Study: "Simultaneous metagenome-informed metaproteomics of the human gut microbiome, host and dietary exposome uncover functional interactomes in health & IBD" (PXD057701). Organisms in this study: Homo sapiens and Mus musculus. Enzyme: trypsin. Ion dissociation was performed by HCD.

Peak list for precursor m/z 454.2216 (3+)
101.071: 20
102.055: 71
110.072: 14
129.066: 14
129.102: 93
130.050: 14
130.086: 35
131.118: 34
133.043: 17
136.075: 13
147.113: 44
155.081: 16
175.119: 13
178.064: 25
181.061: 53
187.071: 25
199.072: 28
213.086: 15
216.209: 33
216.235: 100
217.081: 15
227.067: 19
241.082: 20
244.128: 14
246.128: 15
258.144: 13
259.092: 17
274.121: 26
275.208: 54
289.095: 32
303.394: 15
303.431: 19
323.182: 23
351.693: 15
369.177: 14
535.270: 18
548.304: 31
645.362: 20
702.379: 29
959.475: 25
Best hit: IC[Carbamidomethyl]QAGEGPSADKK
Estimated confidence: 99%
Modifications: carbamidomethylation on C2; Formula: C55H93N17O21S; Monoisotopic mass: 1359.6453 Da; Mass error: -1.7 ppm; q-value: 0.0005; Source protein: Polymeric immunoglobulin receptor (Pigr, O70570); Protein positions: 219-231; Protein's organism: Mus musculus; Neutral mass: 1359.643 Da; Peptide ends: one end was not made by the enzyme; Residues the ladder does not order: I1-C2, A4-E6, S9-D11
Peak identities: {"immonium Q": 101.071, "immonium E": 102.055, "y1-H2O": 129.102, "y1-NH3": 130.086, "immonium C(cam)": 133.043, "y1": 147.113, "a2": 246.128, "b2": 274.121, "y2": 275.208, "y6++": 323.182, "y7++": 351.693, "y11-H2O++": 535.270, "y5": 548.304, "y6": 645.362, "y7": 702.379, "y10": 959.475}